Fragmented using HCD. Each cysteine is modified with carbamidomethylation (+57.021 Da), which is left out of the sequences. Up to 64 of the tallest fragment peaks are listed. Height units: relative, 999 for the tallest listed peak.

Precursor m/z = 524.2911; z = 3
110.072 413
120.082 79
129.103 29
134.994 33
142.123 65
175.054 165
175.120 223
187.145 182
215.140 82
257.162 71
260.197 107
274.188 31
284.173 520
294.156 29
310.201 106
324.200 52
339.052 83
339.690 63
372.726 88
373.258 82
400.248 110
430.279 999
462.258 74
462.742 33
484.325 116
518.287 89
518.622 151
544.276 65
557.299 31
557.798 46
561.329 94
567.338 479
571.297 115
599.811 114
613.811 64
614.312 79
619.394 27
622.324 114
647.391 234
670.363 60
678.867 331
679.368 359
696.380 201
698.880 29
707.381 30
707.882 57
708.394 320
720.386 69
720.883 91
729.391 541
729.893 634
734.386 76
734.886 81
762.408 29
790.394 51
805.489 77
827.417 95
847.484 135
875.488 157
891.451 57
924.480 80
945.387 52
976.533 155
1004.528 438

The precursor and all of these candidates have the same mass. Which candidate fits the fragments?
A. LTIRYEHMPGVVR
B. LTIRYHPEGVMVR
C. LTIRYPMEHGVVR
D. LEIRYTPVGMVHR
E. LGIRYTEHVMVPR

C, peptide LTIRYPMEHGVVR.

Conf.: 99%
Ion assignments:
mz,ion
175.120,y1
274.188,y2
373.258,y3
430.279,y4
567.338,y5
284.173,y5(2+)
696.380,y6
827.417,y7
924.480,y8
462.742,y8(2+)
544.276,y9(2+)
622.324,y10(2+)
678.867,y11(2+)
729.391,y12(2+)
215.140,b2
484.325,b4
647.391,b5
324.200,b5(2+)
372.726,b6(2+)
875.488,b7
1004.528,b8
571.297,b9(2+)
599.811,b10(2+)
698.880,b12(2+)
257.162,y2-NH3
339.690,y6-H2O(2+)
613.811,y10-NH3(2+)
720.386,y12-H2O(2+)
720.883,y12-NH3(2+)
187.145,a2
619.394,a5
847.484,a7
976.533,a8
518.287,parent-H2O(3+)
294.156,internal HGV
110.072,imm. H
518.622,parent-H2O(3+) iso1
614.312,y10-NH3(2+) iso1
679.368,y11(2+) iso1
729.893,y12(2+) iso1